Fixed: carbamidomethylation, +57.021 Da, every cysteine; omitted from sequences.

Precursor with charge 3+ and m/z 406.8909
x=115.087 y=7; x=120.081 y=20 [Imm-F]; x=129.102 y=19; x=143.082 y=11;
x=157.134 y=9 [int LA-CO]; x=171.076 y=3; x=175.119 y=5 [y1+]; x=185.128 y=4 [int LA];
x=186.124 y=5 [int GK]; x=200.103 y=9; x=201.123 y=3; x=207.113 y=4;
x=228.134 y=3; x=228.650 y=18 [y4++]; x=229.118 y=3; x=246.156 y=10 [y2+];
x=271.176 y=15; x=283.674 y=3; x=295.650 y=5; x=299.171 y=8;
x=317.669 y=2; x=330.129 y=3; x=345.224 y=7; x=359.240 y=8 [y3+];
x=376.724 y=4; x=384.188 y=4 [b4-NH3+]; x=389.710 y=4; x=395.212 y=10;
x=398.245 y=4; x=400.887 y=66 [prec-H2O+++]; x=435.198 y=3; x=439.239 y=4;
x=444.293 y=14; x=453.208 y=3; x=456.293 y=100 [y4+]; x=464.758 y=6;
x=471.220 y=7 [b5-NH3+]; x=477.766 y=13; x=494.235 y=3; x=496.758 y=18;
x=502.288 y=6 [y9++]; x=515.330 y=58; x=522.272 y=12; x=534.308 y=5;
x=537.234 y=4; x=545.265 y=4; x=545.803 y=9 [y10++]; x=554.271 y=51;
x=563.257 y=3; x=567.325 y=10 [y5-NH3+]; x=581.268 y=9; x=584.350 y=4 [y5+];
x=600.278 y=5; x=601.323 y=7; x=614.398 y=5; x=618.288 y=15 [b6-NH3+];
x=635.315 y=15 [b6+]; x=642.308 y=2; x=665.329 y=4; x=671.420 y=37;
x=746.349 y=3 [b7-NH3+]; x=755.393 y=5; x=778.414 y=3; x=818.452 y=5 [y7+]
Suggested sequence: QSGKSFQPLAR, probability 99%
Modifications: none | Elemental formula: C53H87N17O16 | Theoretical neutral mass: 1217.6517 Da | Error: -0.7 ppm | Intensity explained: 44% | Backbone bonds with an ion: 8 of 10

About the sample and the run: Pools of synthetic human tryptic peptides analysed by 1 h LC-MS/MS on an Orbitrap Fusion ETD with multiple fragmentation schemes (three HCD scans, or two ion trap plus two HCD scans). Sample details: run type: standard. These are HCD spectra. Origin: chemical peptide synthesis.